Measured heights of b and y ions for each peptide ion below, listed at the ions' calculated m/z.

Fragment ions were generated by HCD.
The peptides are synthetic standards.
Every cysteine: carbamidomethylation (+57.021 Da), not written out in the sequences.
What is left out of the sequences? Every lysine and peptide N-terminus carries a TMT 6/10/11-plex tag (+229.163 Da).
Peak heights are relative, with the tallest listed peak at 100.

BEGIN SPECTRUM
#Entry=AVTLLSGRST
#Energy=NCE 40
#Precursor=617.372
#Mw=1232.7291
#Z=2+
# Ion m/z | intensity % | annotation
120.066 | 10 | y1
207.098 | 17 | y2
301.207 | 82 | b1
363.199 | 4 | y3
400.276 | 53 | b2
420.220 | 6 | y4
501.323 | 77 | b3
507.252 | 13 | y5
514.327 | 46 | b8^2+
557.843 | 10 | b9^2+
614.407 | 100 | b4
620.336 | 11 | y6
727.492 | 46 | b5
733.420 | 16 | y7
814.524 | 16 | b6
834.468 | 29 | y8
871.545 | 14 | b7
933.536 | 27 | y9
END SPECTRUM

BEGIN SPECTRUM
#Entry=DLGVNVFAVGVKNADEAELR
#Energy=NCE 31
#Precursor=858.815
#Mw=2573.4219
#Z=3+
# Ion m/z | intensity % | annotation
175.119 | 38 | y1
288.203 | 100 | y2
345.197 | 38 | b1
417.246 | 4 | y3
458.281 | 21 | b2
488.283 | 35 | y4
515.303 | 13 | b3
614.371 | 21 | b4
617.325 | 85 | y5
637.849 | 10 | y9^2+
687.383 | 8 | y10^2+
715.894 | 35 | y11^2+
728.414 | 31 | b5
732.352 | 6 | y6
765.428 | 17 | y12^2+
800.946 | 12 | y13^2+
803.389 | 8 | y7
827.482 | 37 | b6
829.506 | 31 | b12^2+
874.481 | 15 | y14^2+
886.527 | 10 | b13^2+
917.432 | 15 | y8
922.046 | 10 | b14^2+
924.015 | 6 | y15^2+
974.551 | 13 | b7
979.559 | 94 | b15^2+
981.036 | 23 | y16^2+
1030.571 | 8 | y17^2+
1044.080 | 27 | b16^2+
1045.588 | 23 | b8
1059.081 | 23 | y18^2+
1079.599 | 10 | b17^2+
1115.623 | 21 | y19^2+
1144.120 | 75 | b18^2+
1200.662 | 25 | b19^2+
1274.690 | 12 | y9
1373.759 | 2 | y10
1430.780 | 17 | y11
1529.849 | 4 | y12
1600.886 | 4 | y13
1747.954 | 2 | y14
END SPECTRUM

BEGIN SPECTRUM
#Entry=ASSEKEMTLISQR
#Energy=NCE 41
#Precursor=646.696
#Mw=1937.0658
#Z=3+
# Ion m/z | intensity % | annotation
175.119 | 95 | y1
301.207 | 39 | b1
303.178 | 12 | y2
388.239 | 17 | b2
390.210 | 24 | y3
475.271 | 11 | b3
481.290 | 19 | b5^2+
503.294 | 15 | y4
545.811 | 61 | b6^2+
604.314 | 27 | b4
611.331 | 50 | b7^2+
661.855 | 100 | b8^2+
667.887 | 13 | y9^2+
717.425 | 19 | y6
718.397 | 55 | b9^2+
732.408 | 6 | y10^2+
774.939 | 11 | b10^2+
775.924 | 12 | y11^2+
818.455 | 6 | b11^2+
819.440 | 18 | y12^2+
848.466 | 32 | y7
882.484 | 20 | b12^2+
977.508 | 16 | y8
1221.655 | 2 | b7
1322.703 | 3 | b8
END SPECTRUM

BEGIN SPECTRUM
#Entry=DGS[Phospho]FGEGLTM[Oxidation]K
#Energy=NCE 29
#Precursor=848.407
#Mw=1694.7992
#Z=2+
# Ion m/z | intensity % | annotation
345.197 | 100 | b1
376.276 | 77 | y1
402.219 | 22 | b2
523.311 | 11 | y2
569.217 | 8 | b3
624.359 | 18 | y3
794.464 | 49 | y5
902.349 | 18 | b6
923.507 | 6 | y6
959.371 | 9 | b7
980.528 | 15 | y7
1072.455 | 8 | b8
1127.597 | 16 | y8
END SPECTRUM